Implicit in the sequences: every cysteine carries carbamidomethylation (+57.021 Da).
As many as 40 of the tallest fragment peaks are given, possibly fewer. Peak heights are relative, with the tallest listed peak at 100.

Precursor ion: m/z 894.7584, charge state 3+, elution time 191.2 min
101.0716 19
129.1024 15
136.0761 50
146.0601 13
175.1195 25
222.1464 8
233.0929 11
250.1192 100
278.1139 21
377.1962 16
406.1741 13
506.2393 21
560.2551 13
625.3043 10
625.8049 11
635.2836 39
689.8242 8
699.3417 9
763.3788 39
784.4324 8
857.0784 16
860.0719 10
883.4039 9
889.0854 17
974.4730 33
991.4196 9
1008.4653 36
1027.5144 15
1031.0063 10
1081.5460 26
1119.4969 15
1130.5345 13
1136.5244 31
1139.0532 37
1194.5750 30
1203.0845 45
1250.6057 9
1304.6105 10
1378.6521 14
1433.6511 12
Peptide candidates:
1. NYQDTIGRLQDEIQNMKEEMAR | confident, 99%
Molecular formula: C110H180N34O40S2
Calculated mass: 2681.2537 Da
Mass error: -0.1 ppm
Matched intensity: 85%
Cleavages seen: 14 of 21
Source protein: Vimentin (VIM, P08670)
Protein's organism: Homo sapiens
Measured neutral mass: 2681.253 Da
Assignments: imm Q 101.0716; imm Y 136.0761; y1 175.1195; a2 250.1192; b2 278.1139; y3 377.1962; b3 406.1741; y4 506.2393; y9-NH3++ 560.2551; y10++ 625.3043; y10++ iso1 625.8049; y5 635.2836; y11++ 689.8242; y6 763.3788; parent-NH3+++ 889.0854; y16++ 974.4730; y8-NH3 991.4196; y8 1008.4653; y17++ 1031.0063; y18++ 1081.5460; y9-NH3 1119.4969; y19-NH3++ 1130.5345; y9 1136.5244; y19++ 1139.0532; y20-NH3++ 1194.5750; y20++ 1203.0845; b11 1304.6105; y11 1378.6521; b12 1433.6511

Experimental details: Taxonomy: Homo sapiens. The sample: material: peripheral blood mononuclear cells; treatment: inflammatory stimulation plus dexamethasone; extract: nuclear proteins; method: Q Exactive LC-MS/MS. Acquired with HCD fragmentation.